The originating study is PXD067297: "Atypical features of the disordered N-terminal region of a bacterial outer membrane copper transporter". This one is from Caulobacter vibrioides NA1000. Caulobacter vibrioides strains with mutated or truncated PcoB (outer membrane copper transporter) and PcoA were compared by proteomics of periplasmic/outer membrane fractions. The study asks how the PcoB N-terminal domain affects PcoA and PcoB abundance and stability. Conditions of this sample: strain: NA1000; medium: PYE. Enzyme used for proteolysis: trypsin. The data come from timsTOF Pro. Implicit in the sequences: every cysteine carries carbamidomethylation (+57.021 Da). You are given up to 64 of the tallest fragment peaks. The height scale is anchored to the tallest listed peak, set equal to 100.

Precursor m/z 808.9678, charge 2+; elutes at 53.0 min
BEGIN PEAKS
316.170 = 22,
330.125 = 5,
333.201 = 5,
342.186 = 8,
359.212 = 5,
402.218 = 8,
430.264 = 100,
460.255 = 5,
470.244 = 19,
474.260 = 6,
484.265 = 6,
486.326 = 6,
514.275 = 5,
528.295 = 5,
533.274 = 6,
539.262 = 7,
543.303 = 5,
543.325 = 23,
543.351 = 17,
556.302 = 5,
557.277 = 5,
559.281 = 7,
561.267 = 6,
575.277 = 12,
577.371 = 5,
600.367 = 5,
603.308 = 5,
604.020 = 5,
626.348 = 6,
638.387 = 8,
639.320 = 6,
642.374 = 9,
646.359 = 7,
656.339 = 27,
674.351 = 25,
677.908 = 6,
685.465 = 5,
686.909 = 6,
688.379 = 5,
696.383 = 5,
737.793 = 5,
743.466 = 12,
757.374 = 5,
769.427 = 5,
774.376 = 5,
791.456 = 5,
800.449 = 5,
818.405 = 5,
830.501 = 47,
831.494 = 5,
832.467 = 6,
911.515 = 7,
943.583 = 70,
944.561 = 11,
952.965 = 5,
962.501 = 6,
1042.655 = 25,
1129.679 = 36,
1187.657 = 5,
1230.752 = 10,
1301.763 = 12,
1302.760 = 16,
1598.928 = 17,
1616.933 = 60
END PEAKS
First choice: LMAATSVLSSILPSVK
Chance of being right: 0.99
Molecular formula: C72H129N17O22S; Calculated monoisotopic mass: 1615.9219 Da; Precursor mass error: -0.5 ppm; Backbone bonds with an ion: 10 of 15; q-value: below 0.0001; Source protein: Poly(A) polymerase/tRNA-nucleotidyltransferase (CCNA_00413, A0A0H3C6S6); Residues: 229-244; Precursor neutral mass: 1615.921 Da; Order taken from the database: L1-M2, S10-I11, P13-K16
Annotation: 316.170 -> b3, 430.264 -> y4, 470.244 -> b5-H2O, 543.351 -> y5, 557.277 -> b6-H2O, 575.277 -> b6, 642.374 -> y13-H2O++, 646.359 -> a7, 656.339 -> b7-H2O, 674.351 -> b7, 677.908 -> y14-H2O++, 686.909 -> y14++, 743.466 -> y7, 769.427 -> b8-H2O, 800.449 -> precursor-NH3++, 830.501 -> y8, 943.583 -> y9, 1042.655 -> y10, 1129.679 -> y11, 1187.657 -> b12, 1230.752 -> y12, 1301.763 -> y13, 1302.760 -> y13 isotope, 1616.933 -> precursor